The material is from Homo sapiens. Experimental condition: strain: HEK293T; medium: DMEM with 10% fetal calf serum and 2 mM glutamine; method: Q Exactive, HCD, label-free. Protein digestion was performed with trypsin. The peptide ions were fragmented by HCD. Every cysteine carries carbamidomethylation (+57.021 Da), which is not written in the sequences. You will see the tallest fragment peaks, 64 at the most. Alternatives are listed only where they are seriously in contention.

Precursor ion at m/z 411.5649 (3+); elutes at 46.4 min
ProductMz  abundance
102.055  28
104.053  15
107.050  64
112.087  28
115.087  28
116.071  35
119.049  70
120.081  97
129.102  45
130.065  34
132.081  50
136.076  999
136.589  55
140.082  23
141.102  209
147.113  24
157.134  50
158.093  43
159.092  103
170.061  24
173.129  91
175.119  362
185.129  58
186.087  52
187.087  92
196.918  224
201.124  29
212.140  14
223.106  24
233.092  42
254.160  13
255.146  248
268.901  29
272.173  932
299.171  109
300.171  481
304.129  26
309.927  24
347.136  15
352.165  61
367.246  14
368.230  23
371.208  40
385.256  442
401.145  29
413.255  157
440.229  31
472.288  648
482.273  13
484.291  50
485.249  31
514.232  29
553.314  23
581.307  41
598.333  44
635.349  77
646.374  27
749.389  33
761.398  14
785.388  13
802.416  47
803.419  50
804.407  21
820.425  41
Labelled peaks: y1+ = 175.119, y2+ = 272.173, y2++ = 136.589, y3+ = 385.256, y4+ = 472.288, y5+ = 635.349, y6+ = 749.389, y7+ = 820.425, b2+ = 300.171, b3+ = 413.255, b4+ = 484.291, b5+ = 598.333, b6+ = 761.398, y1-NH3+ = 158.093, y2-H2O+ = 254.160, y2-NH3+ = 255.146, y3-H2O+ = 367.246, y3-NH3+ = 368.230, y7-H2O+ = 802.416, b5-NH3+ = 581.307, IA-CO internal = 157.134, SL-CO internal = 173.129, IA internal = 185.129, AN internal = 186.087, SL internal = 201.124, IAN internal = 299.171, WIA internal = 371.208, WIAN internal = 485.249, Imm-R-NH3 = 112.087, Imm-Y = 136.076, Imm-W = 159.092
Best hit: LWIANYSLPR
Estimated confidence: 99%
Calculated mass: 1231.6713 Da
Mass error: +1.2 ppm
Source protein: U4/U6 small nuclear ribonucleoprotein Prp4 (PRPF4, O43172)
Precursor neutral mass: 1231.673 Da
Order taken from the database: L1-W2